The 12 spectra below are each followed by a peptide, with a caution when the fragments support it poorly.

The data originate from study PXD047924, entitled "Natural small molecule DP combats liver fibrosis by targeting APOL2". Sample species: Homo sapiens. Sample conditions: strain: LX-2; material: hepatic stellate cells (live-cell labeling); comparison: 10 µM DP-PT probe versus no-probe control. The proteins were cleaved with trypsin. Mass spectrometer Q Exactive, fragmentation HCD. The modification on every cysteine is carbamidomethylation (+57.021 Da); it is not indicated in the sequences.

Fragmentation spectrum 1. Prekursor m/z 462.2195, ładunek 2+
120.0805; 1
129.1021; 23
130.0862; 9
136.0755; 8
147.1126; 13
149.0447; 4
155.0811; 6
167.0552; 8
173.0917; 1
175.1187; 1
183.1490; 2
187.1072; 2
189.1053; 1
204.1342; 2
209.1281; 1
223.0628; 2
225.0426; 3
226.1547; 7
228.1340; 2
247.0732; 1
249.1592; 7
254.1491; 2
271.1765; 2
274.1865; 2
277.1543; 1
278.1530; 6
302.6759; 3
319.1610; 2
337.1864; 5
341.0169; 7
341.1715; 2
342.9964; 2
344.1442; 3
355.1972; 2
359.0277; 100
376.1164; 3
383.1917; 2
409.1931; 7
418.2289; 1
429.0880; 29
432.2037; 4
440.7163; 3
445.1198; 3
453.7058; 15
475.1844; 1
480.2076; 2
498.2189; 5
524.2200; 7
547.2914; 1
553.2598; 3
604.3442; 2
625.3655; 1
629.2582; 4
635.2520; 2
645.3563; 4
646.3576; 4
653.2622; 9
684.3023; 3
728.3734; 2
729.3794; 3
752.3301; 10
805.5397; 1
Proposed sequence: (+43.01)-KVEDMMK
How sure: 90%
Elemental formula: C37H66N10O13S2 | Monoisotopic mass: 922.4252 Da | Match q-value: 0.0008 | From protein: Elongation factor 2 (EEF2, P13639) | Measured neutral mass: 922.424 Da
Peaks accounted for:
147.1126,y1
278.1530,y2
409.1931,y3
524.2200,y4
653.2622,y5
752.3301,y6
271.1765,b2
129.1021,y1-H2O
130.0862,y1-NH3
635.2520,y5-H2O
254.1491,b2-NH3
383.1917,b3-NH3
498.2189,b4-NH3
629.2582,b5-NH3
453.7058,precursor-NH3++
344.1442,VED internal
376.1164,EDM internal
475.1844,VEDM internal

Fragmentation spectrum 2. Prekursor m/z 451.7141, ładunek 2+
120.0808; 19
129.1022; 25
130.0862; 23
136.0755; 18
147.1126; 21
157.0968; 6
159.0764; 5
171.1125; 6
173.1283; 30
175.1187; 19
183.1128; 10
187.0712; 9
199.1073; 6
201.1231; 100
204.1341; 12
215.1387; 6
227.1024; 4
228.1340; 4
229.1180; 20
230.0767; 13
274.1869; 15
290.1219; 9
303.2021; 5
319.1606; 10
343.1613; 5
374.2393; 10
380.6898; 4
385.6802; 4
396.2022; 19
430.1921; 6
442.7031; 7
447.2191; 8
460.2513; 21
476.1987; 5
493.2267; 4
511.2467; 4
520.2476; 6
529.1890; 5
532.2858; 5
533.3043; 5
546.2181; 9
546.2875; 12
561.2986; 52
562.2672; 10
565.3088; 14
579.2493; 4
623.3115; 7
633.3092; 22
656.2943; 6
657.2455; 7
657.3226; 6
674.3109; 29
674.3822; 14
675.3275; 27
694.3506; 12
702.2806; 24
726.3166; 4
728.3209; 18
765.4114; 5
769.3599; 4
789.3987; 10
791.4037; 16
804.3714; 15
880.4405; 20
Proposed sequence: DLYDAGVK + a sodium ion in place of a proton (+21.982 Da) (site open)
How sure: 90%
Measured neutral mass: 901.414 Da
Peaks accounted for:
147.1126,y1
303.2021,y3
374.2393,y4
511.2467,y5
674.3109,y6
229.1180,b2
529.1890,b4
657.2455,b6
129.1022,y1-H2O
130.0862,y1-NH3
656.2943,y6-H2O
201.1231,a2
228.1340,AGV internal
136.0755,imm(Y)

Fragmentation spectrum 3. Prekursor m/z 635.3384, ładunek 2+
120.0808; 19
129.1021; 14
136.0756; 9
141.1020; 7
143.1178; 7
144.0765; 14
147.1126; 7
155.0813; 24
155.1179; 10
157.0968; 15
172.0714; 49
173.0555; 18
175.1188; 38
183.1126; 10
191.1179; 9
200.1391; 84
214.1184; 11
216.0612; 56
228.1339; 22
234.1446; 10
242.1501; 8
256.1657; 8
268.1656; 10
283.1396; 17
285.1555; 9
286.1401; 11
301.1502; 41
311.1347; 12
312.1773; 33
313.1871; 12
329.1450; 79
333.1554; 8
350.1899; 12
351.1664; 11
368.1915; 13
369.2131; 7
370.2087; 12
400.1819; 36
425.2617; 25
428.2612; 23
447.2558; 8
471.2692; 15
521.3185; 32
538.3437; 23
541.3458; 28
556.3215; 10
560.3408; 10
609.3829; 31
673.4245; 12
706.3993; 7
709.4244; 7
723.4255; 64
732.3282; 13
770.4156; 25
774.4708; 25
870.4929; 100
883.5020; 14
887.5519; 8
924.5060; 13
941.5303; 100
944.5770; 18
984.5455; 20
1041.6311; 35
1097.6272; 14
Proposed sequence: (+43.01)-DGLAFNALIHR
How sure: 90%
Elemental formula: C56H88N18O16 | Monoisotopic mass: 1268.6626 Da | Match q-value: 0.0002 | Measured neutral mass: 1268.662 Da
Peaks accounted for:
175.1188,y1
312.1773,y2
425.2617,y3
538.3437,y4
609.3829,y5
723.4255,y6
870.4929,y7
941.5303,y8
471.2692,y8++
556.3215,y10++
216.0612,b2
329.1450,b3
400.1819,b4
732.3282,b7
521.3185,y4-NH3
706.3993,y6-NH3
924.5060,y8-NH3
311.1347,b3-H2O
301.1502,a3
242.1501,GLA internal
333.1554,AFN internal
120.0808,imm(F)

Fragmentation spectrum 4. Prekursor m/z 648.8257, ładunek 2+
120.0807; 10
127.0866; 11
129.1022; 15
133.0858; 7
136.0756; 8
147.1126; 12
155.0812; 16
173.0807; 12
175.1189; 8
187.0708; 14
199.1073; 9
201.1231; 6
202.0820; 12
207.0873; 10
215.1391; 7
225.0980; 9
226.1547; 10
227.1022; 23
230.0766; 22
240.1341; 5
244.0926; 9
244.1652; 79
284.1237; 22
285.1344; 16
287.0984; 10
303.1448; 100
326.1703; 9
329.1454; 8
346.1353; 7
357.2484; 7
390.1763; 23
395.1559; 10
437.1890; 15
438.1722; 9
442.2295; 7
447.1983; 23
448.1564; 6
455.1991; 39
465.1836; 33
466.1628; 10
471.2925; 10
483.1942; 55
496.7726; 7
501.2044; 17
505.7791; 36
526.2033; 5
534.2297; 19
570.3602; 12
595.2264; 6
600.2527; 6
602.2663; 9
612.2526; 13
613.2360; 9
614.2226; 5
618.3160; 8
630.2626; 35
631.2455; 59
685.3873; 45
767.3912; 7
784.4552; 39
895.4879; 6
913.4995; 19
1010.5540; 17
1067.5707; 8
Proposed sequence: (+43.01)-GEGPEVDVNLPK
How sure: 80%
Measured neutral mass: 1295.637 Da
Peaks accounted for:
147.1126,y1
244.1652,y2
357.2484,y3
471.2925,y4
570.3602,y5
685.3873,y6
784.4552,y7
913.4995,y8
1010.5540,y9
505.7791,y9++
1067.5707,y10
230.0766,b2
287.0984,b3
129.1022,y1-H2O
226.1547,y2-H2O
895.4879,y8-H2O
496.7726,y9-H2O++
202.0820,a2
284.1237,EGP internal
326.1703,PEV internal
329.1454,DVN internal
442.2295,DVNL internal

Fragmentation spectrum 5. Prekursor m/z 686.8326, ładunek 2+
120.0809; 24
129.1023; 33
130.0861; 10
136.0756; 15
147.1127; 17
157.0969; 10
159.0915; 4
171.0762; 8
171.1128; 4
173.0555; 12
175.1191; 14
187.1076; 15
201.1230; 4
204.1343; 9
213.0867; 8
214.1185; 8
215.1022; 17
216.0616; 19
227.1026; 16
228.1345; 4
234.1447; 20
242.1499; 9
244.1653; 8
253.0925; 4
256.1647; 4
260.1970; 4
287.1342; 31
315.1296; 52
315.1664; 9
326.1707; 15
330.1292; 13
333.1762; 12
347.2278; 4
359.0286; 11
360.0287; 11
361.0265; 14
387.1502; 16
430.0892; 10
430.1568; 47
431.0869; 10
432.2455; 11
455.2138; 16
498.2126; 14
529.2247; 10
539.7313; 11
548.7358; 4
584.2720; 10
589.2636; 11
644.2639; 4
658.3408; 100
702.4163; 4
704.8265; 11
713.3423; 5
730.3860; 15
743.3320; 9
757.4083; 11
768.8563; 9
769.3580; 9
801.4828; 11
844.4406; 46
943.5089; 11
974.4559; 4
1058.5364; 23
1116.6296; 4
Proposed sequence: (+43.01)-GDVDVSVPEVEGK
How sure: 90%
Elemental formula: C57H93N15O24 | Monoisotopic mass: 1371.6518 Da | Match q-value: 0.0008 | From protein: Neuroblast differentiation-associated protein AHNAK (AHNAK, Q09666) | Measured neutral mass: 1371.651 Da
Peaks accounted for:
147.1127,y1
204.1343,y2
333.1762,y3
432.2455,y4
658.3408,y6
757.4083,y7
844.4406,y8
943.5089,y9
1058.5364,y10
216.0616,b2
315.1296,b3
430.1568,b4
529.2247,b5
129.1023,y1-H2O
130.0861,y1-NH3
187.1076,y2-NH3
315.1664,y3-H2O
287.1342,a3
215.1022,DV internal
227.1026,PE internal
326.1707,VPE internal
330.1292,DVD internal
455.2138,PEVE internal

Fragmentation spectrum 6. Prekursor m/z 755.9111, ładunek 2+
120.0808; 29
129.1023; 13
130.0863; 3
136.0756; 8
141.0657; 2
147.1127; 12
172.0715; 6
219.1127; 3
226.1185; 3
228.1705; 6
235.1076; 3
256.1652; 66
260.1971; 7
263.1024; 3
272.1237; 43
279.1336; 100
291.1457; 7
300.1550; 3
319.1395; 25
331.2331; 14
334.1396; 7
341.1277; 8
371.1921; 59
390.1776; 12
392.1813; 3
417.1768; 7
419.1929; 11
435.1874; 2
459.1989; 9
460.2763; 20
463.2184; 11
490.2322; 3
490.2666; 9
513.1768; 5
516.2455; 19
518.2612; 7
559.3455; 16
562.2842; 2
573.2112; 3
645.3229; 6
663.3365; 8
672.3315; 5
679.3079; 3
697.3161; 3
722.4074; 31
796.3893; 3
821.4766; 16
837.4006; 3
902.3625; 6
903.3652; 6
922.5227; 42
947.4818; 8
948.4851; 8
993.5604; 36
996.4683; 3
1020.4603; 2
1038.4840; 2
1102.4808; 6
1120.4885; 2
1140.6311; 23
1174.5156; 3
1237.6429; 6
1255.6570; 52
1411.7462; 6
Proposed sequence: VK(+27.99)DFATVYVEAIK
How sure: 90%
Elemental formula: C71H111N15O21 | Monoisotopic mass: 1509.8079 Da | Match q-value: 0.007 | From protein: Apolipoprotein A-I (APOA1, P15497) | Measured neutral mass: 1509.808 Da
Peaks accounted for:
147.1127,y1
260.1971,y2
331.2331,y3
460.2763,y4
559.3455,y5
722.4074,y6
821.4766,y7
922.5227,y8
993.5604,y9
1140.6311,y10
1255.6570,y11
1411.7462,y12
256.1652,b2
371.1921,b3
518.2612,b4
129.1023,y1-H2O
130.0863,y1-NH3
1237.6429,y11-H2O
672.3315,b6-H2O
228.1705,a2
490.2666,a4
219.1127,FA internal
235.1076,DF-CO internal
263.1024,DF internal
272.1237,K(+27.99)D internal
300.1550,VEA internal
334.1396,DFA internal
392.1813,YVE internal
419.1929,K(+27.99)DF internal
435.1874,DFAT internal
463.2184,YVEA internal
490.2322,K(+27.99)DFA internal
120.0808,imm(F)
136.0756,imm(Y)

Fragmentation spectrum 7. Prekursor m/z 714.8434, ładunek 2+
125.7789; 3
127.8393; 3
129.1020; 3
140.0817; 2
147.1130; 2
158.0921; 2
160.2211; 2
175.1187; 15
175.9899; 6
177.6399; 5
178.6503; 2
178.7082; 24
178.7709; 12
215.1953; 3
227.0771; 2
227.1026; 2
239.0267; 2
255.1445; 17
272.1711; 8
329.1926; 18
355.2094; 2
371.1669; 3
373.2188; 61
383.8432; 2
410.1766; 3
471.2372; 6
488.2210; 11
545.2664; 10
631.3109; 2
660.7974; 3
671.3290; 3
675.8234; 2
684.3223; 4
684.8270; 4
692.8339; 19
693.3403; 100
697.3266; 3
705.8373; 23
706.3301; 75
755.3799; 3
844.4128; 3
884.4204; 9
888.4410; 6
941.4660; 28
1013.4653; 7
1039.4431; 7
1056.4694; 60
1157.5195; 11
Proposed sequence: (+43.01)-GSGSRPGIEGDTPR
How sure: 80%
Measured neutral mass: 1427.672 Da
Peaks accounted for:
175.1187,y1
272.1711,y2
373.2188,y3
545.2664,y5
844.4128,y8
941.4660,y9
471.2372,y9++
488.2210,b5
755.3799,b8
884.4204,b9
1056.4694,b11
1157.5195,b12
158.0921,y1-NH3
255.1445,y2-NH3
355.2094,y3-H2O
227.0771,b3-H2O
1039.4431,b11-NH3
705.8373,precursor-H2O++
706.3301,precursor-NH3++

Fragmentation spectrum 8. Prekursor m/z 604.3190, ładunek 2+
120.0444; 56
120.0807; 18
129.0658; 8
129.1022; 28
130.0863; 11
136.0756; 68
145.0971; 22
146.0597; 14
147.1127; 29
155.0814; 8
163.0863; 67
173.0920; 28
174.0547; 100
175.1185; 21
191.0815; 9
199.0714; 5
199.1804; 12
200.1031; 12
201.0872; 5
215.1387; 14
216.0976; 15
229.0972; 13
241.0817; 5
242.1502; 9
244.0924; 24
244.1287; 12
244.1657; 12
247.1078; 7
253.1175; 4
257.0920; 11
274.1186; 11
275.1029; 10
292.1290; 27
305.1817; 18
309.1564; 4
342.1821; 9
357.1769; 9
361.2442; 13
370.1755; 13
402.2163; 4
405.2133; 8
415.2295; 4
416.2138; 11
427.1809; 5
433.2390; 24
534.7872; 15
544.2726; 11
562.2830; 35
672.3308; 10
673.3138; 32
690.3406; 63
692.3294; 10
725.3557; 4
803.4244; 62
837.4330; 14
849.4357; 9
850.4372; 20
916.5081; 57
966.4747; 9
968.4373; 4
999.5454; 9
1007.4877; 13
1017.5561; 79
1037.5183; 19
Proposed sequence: (+43.01)-FTLSANVGDLK
How sure: 40%
Measured neutral mass: 1206.623 Da
Peaks accounted for:
147.1127,y1
803.4244,y8
402.2163,y8++
916.5081,y9
1017.5561,y10
191.0815,b1
292.1290,b2
405.2133,b3
129.1022,y1-H2O
130.0863,y1-NH3
999.5454,y10-H2O
274.1186,b2-H2O
163.0863,a1
120.0807,imm(F)

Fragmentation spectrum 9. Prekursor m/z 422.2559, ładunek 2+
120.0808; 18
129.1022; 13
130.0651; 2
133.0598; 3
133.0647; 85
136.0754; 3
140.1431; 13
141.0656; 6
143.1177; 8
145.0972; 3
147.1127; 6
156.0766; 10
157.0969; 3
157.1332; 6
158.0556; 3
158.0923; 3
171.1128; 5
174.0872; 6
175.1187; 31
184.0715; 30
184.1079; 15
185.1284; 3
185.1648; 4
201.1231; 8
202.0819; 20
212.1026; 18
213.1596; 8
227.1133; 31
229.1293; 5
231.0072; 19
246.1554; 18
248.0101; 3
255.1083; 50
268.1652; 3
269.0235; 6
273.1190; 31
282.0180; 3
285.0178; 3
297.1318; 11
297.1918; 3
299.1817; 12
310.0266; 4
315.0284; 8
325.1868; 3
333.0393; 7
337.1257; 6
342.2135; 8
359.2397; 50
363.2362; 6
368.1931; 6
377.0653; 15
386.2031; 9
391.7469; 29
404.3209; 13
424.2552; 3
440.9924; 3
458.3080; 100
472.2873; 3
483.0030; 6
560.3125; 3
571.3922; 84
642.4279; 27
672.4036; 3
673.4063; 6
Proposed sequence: (+43.01)-GTALVLAR
How sure: 80%
Measured neutral mass: 842.497 Da
Peaks accounted for:
175.1187,y1
246.1554,y2
359.2397,y3
458.3080,y4
571.3922,y5
642.4279,y6
202.0819,b2
273.1190,b3
386.2031,b4
158.0923,y1-NH3
229.1293,y2-NH3
342.2135,y3-NH3
363.2362,y7-H2O++
184.0715,b2-H2O
255.1083,b3-H2O
368.1931,b4-H2O
174.0872,a2
157.1332,AL-CO internal
185.1284,AL internal
185.1648,LV-CO internal
213.1596,LV internal

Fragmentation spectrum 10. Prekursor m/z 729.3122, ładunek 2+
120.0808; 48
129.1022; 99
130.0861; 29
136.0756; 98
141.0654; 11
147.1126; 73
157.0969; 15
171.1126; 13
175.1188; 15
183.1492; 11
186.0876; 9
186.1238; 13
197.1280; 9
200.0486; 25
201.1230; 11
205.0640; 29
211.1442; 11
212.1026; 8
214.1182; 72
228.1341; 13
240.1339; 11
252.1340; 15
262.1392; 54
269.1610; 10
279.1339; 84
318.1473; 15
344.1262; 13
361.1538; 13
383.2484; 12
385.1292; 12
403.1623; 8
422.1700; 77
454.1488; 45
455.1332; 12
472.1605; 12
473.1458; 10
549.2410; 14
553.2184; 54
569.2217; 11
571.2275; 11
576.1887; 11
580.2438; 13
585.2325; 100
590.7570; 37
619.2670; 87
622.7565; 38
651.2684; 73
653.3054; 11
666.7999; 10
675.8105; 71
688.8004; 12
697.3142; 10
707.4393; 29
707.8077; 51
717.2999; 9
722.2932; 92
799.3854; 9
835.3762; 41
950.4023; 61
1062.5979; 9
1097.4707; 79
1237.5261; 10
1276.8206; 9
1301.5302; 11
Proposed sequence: (+43.01)-LGM(+15.99)FDLHYCDK
How sure: 85%
Elemental formula: C63H92N16O20S2 | Monoisotopic mass: 1456.6115 Da | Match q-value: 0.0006 | From protein: Alpha-1-antiproteinase (SERPINA1, P34955) | Measured neutral mass: 1456.610 Da
Peaks accounted for:
147.1126,y1
262.1392,y2
422.1700,y3
585.2325,y4
722.2932,y5
835.3762,y6
950.4023,y7
1097.4707,y8
549.2410,y8++
622.7565,y9++
1301.5302,y10
651.2684,y10++
157.0969,b1
214.1182,b2
361.1538,b3
130.0861,y1-NH3
590.7570,y9-CH4SO++
1237.5261,y10-CH4SO
619.2670,y10-CH4SO++
129.1022,a1
186.1238,a2
697.3142,precursor-CH4SO++
205.0640,GM(+15.99) internal
576.1887,HYCD internal
120.0808,imm(F)
136.0756,imm(Y)

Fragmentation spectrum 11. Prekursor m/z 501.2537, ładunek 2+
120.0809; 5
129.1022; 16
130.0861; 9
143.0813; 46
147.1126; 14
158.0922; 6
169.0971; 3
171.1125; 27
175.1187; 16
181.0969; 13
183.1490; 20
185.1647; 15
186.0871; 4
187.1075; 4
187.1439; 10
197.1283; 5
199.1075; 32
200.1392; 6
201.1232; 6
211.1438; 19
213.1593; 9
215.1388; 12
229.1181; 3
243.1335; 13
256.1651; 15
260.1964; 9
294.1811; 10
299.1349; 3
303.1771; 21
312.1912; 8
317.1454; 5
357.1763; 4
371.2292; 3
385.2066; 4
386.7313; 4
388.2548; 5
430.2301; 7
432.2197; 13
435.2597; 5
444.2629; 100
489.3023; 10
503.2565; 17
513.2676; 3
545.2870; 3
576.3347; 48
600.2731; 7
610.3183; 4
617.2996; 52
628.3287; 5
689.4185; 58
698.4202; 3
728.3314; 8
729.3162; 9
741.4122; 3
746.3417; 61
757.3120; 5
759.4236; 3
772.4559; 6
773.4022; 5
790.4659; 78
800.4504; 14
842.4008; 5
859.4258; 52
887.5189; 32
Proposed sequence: (+43.01)-VLENAEGAR
How sure: 85%
Elemental formula: C40H68N14O16 | Monoisotopic mass: 1000.4938 Da | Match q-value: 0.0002 | From protein: Stress-70 protein, mitochondrial (HSPA9, P38646) | Measured neutral mass: 1000.493 Da
Peaks accounted for:
175.1187,y1
303.1771,y3
432.2197,y4
503.2565,y5
617.2996,y6
746.3417,y7
859.4258,y8
143.0813,b1
256.1651,b2
385.2066,b3
158.0922,y1-NH3
600.2731,y6-NH3
728.3314,y7-H2O
729.3162,y7-NH3
842.4008,y8-NH3
357.1763,LEN internal

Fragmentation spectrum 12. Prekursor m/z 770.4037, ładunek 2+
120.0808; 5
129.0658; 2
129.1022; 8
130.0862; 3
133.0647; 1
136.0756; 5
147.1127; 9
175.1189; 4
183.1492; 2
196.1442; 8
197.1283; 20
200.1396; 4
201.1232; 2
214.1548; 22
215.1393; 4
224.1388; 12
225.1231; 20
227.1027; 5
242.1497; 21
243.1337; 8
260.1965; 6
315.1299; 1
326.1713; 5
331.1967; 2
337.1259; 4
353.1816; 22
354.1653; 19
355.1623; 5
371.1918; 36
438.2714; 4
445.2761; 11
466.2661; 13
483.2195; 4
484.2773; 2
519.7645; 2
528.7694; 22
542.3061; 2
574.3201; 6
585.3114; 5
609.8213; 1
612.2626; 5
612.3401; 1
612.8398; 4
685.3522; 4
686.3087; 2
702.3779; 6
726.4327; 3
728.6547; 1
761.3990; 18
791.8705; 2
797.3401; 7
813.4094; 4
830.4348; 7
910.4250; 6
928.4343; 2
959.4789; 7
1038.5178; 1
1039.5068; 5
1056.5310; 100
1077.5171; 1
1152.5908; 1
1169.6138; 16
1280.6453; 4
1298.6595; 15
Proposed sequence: no peptide assigned
Measured neutral mass: 1538.793 Da